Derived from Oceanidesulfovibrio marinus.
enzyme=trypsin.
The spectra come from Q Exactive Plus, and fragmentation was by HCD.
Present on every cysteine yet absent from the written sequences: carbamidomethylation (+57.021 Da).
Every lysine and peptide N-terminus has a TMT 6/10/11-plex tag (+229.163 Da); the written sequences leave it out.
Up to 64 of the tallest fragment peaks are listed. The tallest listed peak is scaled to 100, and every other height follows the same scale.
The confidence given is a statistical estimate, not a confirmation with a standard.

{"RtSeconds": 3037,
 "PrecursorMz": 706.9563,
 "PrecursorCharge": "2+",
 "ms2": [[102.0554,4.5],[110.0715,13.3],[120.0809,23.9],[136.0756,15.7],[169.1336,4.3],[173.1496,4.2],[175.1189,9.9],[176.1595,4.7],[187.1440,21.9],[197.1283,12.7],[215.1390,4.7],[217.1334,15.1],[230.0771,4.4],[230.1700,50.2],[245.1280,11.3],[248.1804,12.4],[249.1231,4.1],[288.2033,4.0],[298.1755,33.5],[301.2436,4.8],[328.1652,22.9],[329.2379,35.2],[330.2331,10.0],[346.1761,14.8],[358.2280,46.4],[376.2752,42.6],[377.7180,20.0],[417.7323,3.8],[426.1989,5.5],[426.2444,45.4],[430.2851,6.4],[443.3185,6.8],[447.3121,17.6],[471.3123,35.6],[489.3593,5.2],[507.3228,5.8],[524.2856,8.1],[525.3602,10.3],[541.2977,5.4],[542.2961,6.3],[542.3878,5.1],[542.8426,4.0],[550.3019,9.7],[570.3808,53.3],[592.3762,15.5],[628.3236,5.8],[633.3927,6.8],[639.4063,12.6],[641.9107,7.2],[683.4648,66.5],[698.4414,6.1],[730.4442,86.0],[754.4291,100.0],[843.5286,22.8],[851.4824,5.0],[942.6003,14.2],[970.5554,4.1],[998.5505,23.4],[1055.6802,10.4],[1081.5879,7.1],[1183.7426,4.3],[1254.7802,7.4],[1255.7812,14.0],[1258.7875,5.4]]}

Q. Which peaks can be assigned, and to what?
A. y1 +K = 376.28 | y2 +A = 447.31 | y3 +W = 633.39 | y4 +P = 730.44 | y5 +L = 843.53 | y6 +V = 942.60 | y7 +I = 1055.68 | b1 +Q = 358.23 | b2 +I = 471.31 | b3 +V = 570.38 | b4 +L = 683.46 | y2-NH3 = 430.29 | a1 = 330.23 | a2 = 443.32 | a3 = 542.39 | p-NH3^2+ = 698.44 | whole tag = 230.17

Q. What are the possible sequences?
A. QIVLPWAK (confidence 0.99)

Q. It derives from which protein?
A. FtsX-like permease family protein (E8L03_00590, A0ABX6NA96), residues 22 to 29; it is shared, with other genes numbering 1.

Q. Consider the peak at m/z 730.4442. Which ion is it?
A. The ion y4 accounts for m/z 730.4442: the last 4 residues (PWAK), charge 1+.

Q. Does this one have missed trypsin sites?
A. No, none.

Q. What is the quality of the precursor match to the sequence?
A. Since the calculated m/z is 706.9551, the error works out to +1.7 ppm.